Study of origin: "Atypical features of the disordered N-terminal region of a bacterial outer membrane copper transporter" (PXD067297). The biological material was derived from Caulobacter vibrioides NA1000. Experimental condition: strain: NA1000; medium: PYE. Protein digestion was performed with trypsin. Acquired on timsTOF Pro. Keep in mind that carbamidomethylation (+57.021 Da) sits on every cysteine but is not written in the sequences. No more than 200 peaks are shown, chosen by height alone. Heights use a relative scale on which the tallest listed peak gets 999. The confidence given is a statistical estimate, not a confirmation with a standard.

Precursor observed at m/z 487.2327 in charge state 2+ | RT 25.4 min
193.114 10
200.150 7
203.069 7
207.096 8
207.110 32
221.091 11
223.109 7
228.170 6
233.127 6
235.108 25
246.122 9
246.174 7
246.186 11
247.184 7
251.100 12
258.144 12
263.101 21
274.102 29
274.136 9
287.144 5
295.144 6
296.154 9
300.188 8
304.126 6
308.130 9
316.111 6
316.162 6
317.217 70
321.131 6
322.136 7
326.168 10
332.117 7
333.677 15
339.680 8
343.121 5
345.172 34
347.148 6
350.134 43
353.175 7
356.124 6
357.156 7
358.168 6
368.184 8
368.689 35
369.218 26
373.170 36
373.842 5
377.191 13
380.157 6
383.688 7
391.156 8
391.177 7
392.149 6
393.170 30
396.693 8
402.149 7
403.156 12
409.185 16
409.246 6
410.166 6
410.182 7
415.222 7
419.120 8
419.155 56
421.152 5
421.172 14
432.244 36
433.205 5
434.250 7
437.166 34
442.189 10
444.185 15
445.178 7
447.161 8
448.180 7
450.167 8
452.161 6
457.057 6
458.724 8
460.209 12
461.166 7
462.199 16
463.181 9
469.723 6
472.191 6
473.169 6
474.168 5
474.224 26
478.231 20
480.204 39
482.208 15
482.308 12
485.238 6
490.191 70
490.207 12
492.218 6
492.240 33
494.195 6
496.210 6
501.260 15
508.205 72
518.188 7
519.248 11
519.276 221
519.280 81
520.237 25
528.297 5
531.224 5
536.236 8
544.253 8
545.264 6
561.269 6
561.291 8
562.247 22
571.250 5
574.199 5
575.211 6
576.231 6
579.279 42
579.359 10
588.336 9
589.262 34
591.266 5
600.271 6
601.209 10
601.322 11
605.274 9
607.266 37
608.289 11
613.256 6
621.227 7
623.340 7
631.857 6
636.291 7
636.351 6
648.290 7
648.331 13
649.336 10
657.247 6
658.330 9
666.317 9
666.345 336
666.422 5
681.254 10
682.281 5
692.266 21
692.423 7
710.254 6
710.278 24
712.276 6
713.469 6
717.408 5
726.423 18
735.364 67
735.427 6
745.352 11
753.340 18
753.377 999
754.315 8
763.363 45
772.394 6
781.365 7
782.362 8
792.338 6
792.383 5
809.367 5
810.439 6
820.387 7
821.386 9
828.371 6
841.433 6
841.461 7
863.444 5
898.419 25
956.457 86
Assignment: GYSFSDAVK, firm, 99%
Formula: C44H64N10O15 | Calculated mass: 972.4553 Da | Error: -4.5 ppm | Backbone bonds with an ion: 6 of 8 | Organism: Caulobacter vibrioides | Measured neutral mass: 972.451 Da | Cleavage: one end was not made by the enzyme | Order taken from the database: A7-K9
Assigned peaks: [(207.11, "int SF-CO"), (221.09, "b2"), (223.11, "int YS-CO"), (228.17, "y2-H2O"), (235.11, "int SF"), (251.10, "int YS"), (274.10, "int SDA"), (300.19, "y3-NH3"), (304.13, "int SFS-H2O"), (317.22, "y3"), (322.14, "int SFS"), (333.68, "y6 2+"), (350.13, "int FSD"), (368.18, "y7-H2O 2+"), (373.17, "int SDAV"), (377.19, "y7 2+"), (415.22, "y4-NH3"), (421.17, "int FSDA"), (432.24, "y4"), (437.17, "int SFSD"), (458.72, "y8 2+"), (478.23, "parent-H2O 2+"), (501.26, "y5-H2O"), (519.28, "y5"), (648.33, "y6-H2O"), (649.34, "y6-H2O M+1"), (657.25, "b6"), (666.35, "y6"), (710.28, "b7-H2O"), (735.36, "y7-H2O"), (753.38, "y7")]